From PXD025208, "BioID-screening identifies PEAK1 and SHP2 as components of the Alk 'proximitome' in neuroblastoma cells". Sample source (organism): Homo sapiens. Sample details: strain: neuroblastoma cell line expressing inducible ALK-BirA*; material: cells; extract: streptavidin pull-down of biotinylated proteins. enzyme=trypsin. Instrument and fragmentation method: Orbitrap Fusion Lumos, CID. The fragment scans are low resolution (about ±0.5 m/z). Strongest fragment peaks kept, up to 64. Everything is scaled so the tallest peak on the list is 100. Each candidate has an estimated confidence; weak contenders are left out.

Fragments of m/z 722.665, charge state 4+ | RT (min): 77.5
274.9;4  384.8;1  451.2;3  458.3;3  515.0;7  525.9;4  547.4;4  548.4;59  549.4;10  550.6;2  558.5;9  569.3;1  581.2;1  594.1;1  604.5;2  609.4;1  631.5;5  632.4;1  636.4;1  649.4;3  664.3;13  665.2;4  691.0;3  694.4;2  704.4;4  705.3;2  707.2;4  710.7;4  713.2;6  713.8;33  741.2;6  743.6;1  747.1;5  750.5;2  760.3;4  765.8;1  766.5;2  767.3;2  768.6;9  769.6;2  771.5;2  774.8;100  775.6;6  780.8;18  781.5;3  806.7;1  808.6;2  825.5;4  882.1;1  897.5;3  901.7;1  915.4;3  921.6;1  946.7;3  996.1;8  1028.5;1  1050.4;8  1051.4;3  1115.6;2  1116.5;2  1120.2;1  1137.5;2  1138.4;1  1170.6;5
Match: (+304.21)-WIPGAADDSK(+304.21)LEVFTTPK(+304.21) (almost certain, 99%)
PTMs: a TMTpro tag on the N-terminus, a TMTpro tag on K10 and a TMTpro tag on K18 | Matched intensity: 25% | Cleavages seen: 7 of 17 | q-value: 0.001 | Source protein: Protein ELYS (AHCTF1, Q8WYP5) | Position in protein: 1242-1259
Interpreted peaks:
274.9;4(y2++)  384.8;1(n/a)  451.2;3(y1)  458.3;3(n/a)  515.0;7(n/a)  525.9;4(n/a)  547.4;4(n/a)  548.4;59(y2)  549.4;10(y2 isotope)  550.6;2(n/a)  558.5;9(n/a)  569.3;1(n/a)  581.2;1(n/a)  594.1;1(n/a)  604.5;2(n/a)  609.4;1(n/a)  631.5;5(n/a)  632.4;1(n/a)  636.4;1(n/a)  649.4;3(y3)  664.3;13(n/a)  665.2;4(n/a)  691.0;3(n/a)  694.4;2(n/a)  704.4;4(n/a)  705.3;2(n/a)  707.2;4(n/a)  710.7;4(n/a)  713.2;6(n/a)  713.8;33(n/a)  741.2;6(n/a)  743.6;1(n/a)  747.1;5(n/a)  750.5;2(y4)  760.3;4(n/a)  765.8;1(n/a)  766.5;2(n/a)  767.3;2(n/a)  768.6;9(n/a)  769.6;2(n/a)  771.5;2(n/a)  774.8;100(n/a)  775.6;6(n/a)  780.8;18(n/a)  781.5;3(n/a)  806.7;1(n/a)  808.6;2(n/a)  825.5;4(b10++)  882.1;1(n/a)  897.5;3(y5)  901.7;1(n/a)  915.4;3(n/a)  921.6;1(n/a)  946.7;3(b12++)  996.1;8(b13++)  1028.5;1(n/a)  1050.4;8(n/a)  1051.4;3(n/a)  1115.6;2(n/a)  1116.5;2(n/a)  1120.2;1(n/a)  1137.5;2(n/a)  1138.4;1(n/a)  1170.6;5(b16++)